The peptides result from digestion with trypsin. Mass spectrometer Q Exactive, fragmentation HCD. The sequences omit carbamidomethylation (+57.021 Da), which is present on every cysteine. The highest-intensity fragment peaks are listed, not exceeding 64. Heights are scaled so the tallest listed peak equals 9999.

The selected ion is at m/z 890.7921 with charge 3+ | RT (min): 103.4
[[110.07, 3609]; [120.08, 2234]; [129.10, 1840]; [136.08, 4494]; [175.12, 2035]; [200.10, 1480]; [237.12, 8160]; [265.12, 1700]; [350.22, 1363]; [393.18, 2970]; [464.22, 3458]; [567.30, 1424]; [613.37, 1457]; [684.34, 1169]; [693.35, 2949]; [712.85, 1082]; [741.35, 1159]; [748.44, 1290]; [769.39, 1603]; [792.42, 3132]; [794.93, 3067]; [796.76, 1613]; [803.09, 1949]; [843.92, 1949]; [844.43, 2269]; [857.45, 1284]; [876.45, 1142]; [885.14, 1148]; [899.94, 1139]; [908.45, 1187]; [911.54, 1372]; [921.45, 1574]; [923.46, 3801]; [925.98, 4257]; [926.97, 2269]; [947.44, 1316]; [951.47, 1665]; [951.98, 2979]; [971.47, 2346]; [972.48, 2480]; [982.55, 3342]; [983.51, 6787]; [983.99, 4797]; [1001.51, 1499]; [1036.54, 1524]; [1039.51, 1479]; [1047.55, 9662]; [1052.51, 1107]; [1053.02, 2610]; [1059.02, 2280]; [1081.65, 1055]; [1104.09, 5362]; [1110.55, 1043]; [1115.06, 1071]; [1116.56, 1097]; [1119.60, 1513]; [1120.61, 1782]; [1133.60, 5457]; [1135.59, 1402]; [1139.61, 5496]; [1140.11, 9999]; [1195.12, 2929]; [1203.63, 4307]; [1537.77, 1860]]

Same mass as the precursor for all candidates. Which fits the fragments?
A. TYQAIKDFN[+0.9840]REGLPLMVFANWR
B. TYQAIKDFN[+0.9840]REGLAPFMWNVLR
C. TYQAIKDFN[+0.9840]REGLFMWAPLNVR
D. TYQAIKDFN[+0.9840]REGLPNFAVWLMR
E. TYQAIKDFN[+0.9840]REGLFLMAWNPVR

Option A, TYQAIKDFN[+0.9840]REGLPLMVFANWR. The counts of b and y ions that match are 20 for A, 17 for B, 17 for C, 18 for D and 16 for E.

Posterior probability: 98%
Annotated peaks: 1047.55 y17²⁺, 237.12 a2, 983.51 y16²⁺, 1139.61 y19²⁺, 1133.60 y9, 1104.09 y18²⁺, 136.08 imm. Y, 1203.63 y20²⁺, 925.98 y15²⁺, 923.46 y7, 464.22 b4, 792.42 y6, 794.93 y13²⁺, 393.18 b3, 693.35 y5, 1195.12 y20-NH3²⁺, 120.08 imm. F, 175.12 y1, 843.92 y14-NH3²⁺, 1537.77 b13, 265.12 b2, 769.39 b13²⁺, 1036.54 y8, 200.10 internal QA, 567.30 y9²⁺, 684.34 b11²⁺, 1116.56 y9-NH3, 712.85 b12²⁺